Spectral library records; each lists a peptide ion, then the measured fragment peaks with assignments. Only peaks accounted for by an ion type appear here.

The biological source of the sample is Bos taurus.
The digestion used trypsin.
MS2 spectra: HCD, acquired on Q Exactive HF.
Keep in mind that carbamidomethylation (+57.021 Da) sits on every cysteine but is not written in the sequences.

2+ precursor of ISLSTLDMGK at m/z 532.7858
204.134 = 100.0 = y2; 147.113 = 71.5 = y1; 173.128 = 70.5 = a2; 951.487 = 64.0 = y9; 129.102 = 58.4 = y1-H2O; 201.123 = 52.1 = b2; 751.352 = 48.9 = y7; 864.459 = 37.6 = y8; 130.085 = 34.7 = y1-NH3; 335.176 = 33.6 = y3
186.125 = 32.6 = y2-H2O
Reliability: 0.99

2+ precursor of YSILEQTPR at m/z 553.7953
743.402 = 100.0 = y6; 630.318 = 65.8 = y5; 136.076 = 55.3 = imm. Y; 856.488 = 38.7 = y7; 943.516 = 36.9 = y8; 175.119 = 31.5 = y1; 223.107 = 30.5 = a2; 501.278 = 30.5 = y4; 199.180 = 25.2 = internal IL-CO; 251.103 = 24.5 = b2
346.177 = 20.5 = b3-H2O; 173.128 = 14.2 = internal SI-CO; 233.092 = 11.9 = b2-H2O; 227.176 = 11.8 = internal IL; 201.124 = 11.7 = internal SI
Reliability: 0.99

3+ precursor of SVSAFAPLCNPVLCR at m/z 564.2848
159.112 = 100.0 = a2; 644.351 = 91.8 = y5; 918.424 = 50.7 = y7; 175.119 = 48.3 = y1; 120.081 = 46.9 = imm. F; 187.108 = 37.3 = b2; 758.395 = 35.1 = y6; 1128.559 = 33.7 = y9; 448.233 = 24.4 = y3; 306.145 = 22.2 = internal SAF
1031.507 = 17.2 = y8; 371.175 = 15.6 = internal PLC
Reliability: 0.99